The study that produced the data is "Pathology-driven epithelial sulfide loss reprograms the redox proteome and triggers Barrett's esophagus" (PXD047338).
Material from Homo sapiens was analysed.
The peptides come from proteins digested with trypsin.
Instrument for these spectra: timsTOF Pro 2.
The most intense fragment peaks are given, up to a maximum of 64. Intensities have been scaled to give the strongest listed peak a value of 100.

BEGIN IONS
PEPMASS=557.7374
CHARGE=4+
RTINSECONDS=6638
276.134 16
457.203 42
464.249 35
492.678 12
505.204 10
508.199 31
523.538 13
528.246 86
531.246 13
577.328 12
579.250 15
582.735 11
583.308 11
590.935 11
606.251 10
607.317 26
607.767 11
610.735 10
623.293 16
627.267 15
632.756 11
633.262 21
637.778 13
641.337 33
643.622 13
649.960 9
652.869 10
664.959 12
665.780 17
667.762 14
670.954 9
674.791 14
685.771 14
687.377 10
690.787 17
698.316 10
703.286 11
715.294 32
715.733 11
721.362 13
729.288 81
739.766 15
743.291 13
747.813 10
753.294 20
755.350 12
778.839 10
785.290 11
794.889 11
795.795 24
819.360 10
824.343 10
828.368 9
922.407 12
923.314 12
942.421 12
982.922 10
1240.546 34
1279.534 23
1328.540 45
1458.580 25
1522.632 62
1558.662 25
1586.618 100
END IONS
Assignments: 607.767 y10(2+); 1458.580 y12 +ED; 528.246 b7
Candidate peptides:
1. AGGGIGDEIEDPAGDPYEM[Oxidation]YR (55%)